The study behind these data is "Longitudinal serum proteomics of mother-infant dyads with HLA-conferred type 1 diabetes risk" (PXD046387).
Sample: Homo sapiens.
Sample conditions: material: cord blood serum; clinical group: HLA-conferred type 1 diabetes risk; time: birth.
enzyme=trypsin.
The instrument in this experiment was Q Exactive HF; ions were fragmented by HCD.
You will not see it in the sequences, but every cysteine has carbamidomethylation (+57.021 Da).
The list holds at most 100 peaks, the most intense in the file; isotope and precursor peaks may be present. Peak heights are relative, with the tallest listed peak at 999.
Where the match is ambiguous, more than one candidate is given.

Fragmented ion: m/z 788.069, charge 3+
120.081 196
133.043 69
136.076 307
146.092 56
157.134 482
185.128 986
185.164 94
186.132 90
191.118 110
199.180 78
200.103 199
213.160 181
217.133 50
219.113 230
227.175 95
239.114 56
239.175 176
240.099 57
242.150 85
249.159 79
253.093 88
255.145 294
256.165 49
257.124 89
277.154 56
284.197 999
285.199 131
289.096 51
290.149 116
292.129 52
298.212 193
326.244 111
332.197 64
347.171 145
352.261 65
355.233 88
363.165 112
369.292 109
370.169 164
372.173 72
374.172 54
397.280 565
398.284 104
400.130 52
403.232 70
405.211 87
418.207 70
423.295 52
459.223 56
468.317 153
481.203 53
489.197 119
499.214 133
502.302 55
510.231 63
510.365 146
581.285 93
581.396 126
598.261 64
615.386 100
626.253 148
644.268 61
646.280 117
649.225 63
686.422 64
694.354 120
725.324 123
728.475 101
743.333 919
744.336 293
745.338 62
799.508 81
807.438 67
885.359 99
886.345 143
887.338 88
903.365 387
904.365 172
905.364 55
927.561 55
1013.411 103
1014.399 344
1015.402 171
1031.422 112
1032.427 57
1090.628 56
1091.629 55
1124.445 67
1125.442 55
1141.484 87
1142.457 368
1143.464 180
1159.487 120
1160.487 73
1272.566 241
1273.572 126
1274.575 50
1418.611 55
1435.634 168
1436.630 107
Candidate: ALVLIAFAQYLQQCPFEDHV
Conf.: 0.99
Modified residues: only the fixed ones | Matched intensity: 86% | Bonds covered: 17 of 19 | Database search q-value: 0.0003 | From protein: Albumin (ALB, P02768) | Location: 45-64 | Peptide ends: one end was not made by the enzyme | Order taken from the database: A1-L2, H19-V20
Ion assignments:
immonium F	120.08
immonium C(cam)	133.04
immonium Y	136.08
a2	157.13
b2	185.13
internal-LV-CO	185.16
b2 M+1	186.13
internal-AF-CO	191.12
internal-LI-CO	199.18
internal-AQ	200.10
internal-LV	213.16
internal-AF	219.11
internal-LI	227.18
internal-LQ	242.15
internal-YL-CO	249.16
internal-DH	253.09
y2	255.15
internal-QQ	257.12
internal-YL	277.15
b3	284.20
b3 M+1	285.20
internal-QC	289.10
internal-AFA	290.15
internal-QY	292.13
internal-LIA	298.21
internal-LVL	326.24
internal-IAF	332.20
internal-FAQ	347.17
y6-H2O^2	363.17
y3	370.17
y6^2	372.17
internal-PFE	374.17
b4	397.28
b4 M+1	398.28
internal-IAFA	403.23
internal-QYL	405.21
internal-AFAQ	418.21
y4-H2O	481.20
internal-PFED	489.20
y4	499.21
internal-FAQY	510.23
b5	510.37
b6	581.40
internal-PFEDH	626.25
y5	646.28
y6-H2O	725.32
b7	728.48
y6	743.33
y6 M+1	744.34
y6 M+2	745.34
b8	799.51
y7-H2O	885.36
y7	903.37
y7 M+1	904.37
y7 M+2	905.36
b9	927.56
y8-H2O	1013.41
y8-NH3	1014.40
y8-NH3 M+1	1015.40
y8	1031.42
y8 M+1	1032.43
b10	1090.63
b10 M+1	1091.63
y9-H2O	1141.48
y9-NH3	1142.46
y9-NH3 M+1	1143.46
y9	1159.49
y9 M+1	1160.49
y10	1272.57
y10 M+1	1273.57
y10 M+2	1274.58
y11-NH3	1418.61
y11	1435.63
y11 M+1	1436.63